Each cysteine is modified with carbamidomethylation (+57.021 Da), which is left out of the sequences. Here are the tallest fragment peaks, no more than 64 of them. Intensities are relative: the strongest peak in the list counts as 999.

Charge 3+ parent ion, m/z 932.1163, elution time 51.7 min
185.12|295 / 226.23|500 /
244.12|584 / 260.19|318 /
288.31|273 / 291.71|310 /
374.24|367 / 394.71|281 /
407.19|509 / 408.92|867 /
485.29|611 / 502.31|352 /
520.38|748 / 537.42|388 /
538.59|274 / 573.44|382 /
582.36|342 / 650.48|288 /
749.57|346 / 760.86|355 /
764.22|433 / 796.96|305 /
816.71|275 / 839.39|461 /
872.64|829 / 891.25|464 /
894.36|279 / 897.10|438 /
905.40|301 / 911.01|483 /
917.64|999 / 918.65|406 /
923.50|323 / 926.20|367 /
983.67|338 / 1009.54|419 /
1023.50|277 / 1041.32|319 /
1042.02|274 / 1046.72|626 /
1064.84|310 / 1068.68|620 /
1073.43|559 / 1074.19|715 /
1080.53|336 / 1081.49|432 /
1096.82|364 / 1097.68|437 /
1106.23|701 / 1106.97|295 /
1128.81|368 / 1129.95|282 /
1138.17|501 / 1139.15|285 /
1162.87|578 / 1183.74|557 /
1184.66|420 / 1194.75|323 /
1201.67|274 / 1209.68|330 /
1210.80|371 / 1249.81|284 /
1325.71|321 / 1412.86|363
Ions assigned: y2 +LK = 260.19, y3 +N = 374.24, y4 +Y = 537.42, y5 +L = 650.48, y6 +V = 749.57, y8 +PA = 917.64, y9 +E = 1046.72, y10 +H = 1183.74, y19++ = 1138.17, y20++ +I = 1194.75, y20+++ = 796.96, b3 +YDK = 407.19, b4 +I = 520.38, b17++ = 1023.50, y21-H2O++ = 1249.81, b7-NH3 = 894.36, b18++ or y18++ = 1073.43, prec-H2O+++ = 926.20, y8 isotope = 918.65, y10 isotope = 1184.66
Sequences that fit:
- YDKIEDM[Oxidation]AM[Oxidation]MTHLHEPAVLYNLK | low
- YDKIEDM[Oxidation]AMM[Oxidation]THLHEPAVLYNLK | very low
- YDKIEDMAM[Oxidation]M[Oxidation]THLHEPAVLYNLK | very low

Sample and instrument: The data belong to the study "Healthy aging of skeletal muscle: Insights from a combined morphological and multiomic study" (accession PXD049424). The analysed material came from Homo sapiens. Recorded for this sample: material: skeletal muscle biopsy; clinical group: healthy (no neuromuscular disorder); extract: whole tissue protein lysate, tryptic digest. The peptides come from proteins digested with trypsin. Run on Orbitrap Fusion Lumos, fragmented with HCD. Fragments were measured at unit resolution, so match them within 0.5 m/z.